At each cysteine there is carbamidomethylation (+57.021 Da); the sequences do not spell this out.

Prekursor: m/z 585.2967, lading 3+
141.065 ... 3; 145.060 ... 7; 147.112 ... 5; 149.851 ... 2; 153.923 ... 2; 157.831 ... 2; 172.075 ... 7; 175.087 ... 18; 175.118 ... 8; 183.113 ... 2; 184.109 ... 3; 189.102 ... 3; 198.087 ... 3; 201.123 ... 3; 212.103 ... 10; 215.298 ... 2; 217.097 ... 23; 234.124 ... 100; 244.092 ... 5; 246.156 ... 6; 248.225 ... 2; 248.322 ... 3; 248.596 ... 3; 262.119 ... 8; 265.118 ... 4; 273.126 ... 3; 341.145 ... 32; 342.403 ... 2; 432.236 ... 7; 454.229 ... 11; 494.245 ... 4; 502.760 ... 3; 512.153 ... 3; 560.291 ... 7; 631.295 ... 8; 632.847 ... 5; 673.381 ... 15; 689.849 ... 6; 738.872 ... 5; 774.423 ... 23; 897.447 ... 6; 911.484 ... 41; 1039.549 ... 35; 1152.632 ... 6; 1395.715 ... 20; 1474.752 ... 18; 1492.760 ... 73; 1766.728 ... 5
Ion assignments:
| m/z | ion |
|---|---|
| 175.118 | y1 |
| 246.156 | y2 |
| 432.236 | y3 |
| 560.291 | y4 |
| 673.381 | y5 |
| 774.423 | y6 |
| 911.484 | y7 |
| 1039.549 | y8 |
| 1152.632 | y9 |
| 1395.715 | y11 |
| 1492.760 | y12 |
| 262.119 | b2 |
| 689.849 | y11-NH3 2+ |
| 1474.752 | y12-H2O |
| 234.124 | a2 |
| 184.109 | int. PN-CO |
| 212.103 | int. PN |
| 244.092 | int. NE |
| 341.145 | int. PNE |
| 454.229 | int. PNEI |
Top candidate: NFPNEIQHTIQWAR, almost certain
Mods: none | Chemical formula: C79H116N24O22 | Precursor mass error: -0.8 ppm | Explained intensity: 76%

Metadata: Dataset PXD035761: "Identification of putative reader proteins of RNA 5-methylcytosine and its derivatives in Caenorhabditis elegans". The sample was taken from Caenorhabditis elegans. Sample conditions: material: whole worm lysate, RNA bait pulldown; time: gravid adult; medium: NGM plates with E. coli HB101. The protease here was trypsin. MS used: Q Exactive. These are deconvoluted peaks, so an ion of higher charge, the precursor included, can appear at its 1+ m/z.